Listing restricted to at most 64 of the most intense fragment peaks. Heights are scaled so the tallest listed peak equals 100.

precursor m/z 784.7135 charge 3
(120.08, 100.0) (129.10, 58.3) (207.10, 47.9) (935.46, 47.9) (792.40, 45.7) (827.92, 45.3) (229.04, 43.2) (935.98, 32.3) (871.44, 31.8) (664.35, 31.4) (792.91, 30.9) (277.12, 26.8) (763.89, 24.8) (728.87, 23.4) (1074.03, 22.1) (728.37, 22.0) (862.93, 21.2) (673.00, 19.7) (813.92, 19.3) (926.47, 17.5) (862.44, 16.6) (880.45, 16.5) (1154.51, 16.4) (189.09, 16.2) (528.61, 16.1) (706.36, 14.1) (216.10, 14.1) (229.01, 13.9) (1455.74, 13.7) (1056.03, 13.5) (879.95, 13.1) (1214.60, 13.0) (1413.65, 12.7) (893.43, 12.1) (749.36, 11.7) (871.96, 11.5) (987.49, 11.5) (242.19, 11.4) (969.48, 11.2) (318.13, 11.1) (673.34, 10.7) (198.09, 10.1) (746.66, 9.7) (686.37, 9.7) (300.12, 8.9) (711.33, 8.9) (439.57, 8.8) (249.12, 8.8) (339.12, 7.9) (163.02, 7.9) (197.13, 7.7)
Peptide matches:
1. KLSELDDRADALQAGASQFETS, 99%
Elemental formula: C98H158N28O39
Calculated monoisotopic mass: 2351.1241 Da
Precursor mass error: -2.3 ppm
Intensity explained: 56%
Bond coverage: 11 of 21
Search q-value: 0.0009
Peptide ends: one end was not made by the enzyme
Peak annotations: 207.10 is y2, 242.19 is b2, 686.37 is b6, 1214.60 is b11, 664.35 is b12^2, 1455.74 is b13, 728.37 is b13^2, 763.89 is b14^2, 792.40 is b15^2, 827.92 is b16^2, 871.44 is b17^2, 935.46 is b18^2, 189.09 is y2-H2O, 318.13 is y3-H2O, 862.44 is b17-H2O^2, 862.93 is b17-NH3^2, 926.47 is b18-H2O^2, 198.09 is internal SQ-H2O, 216.10 is internal SQ, 249.12 is internal FE-CO, 277.12 is internal FE, 120.08 is imm(F), 728.87 is b13^2 13C

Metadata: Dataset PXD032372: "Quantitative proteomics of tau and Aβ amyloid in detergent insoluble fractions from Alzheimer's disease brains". The specimen is from Homo sapiens. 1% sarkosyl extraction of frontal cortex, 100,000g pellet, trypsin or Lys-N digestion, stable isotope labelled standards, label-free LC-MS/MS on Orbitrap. Sample conditions: material: frontal cortex; clinical group: Alzheimer's disease. Digestion was done with Lys-N. Setup: Orbitrap Eclipse, HCD.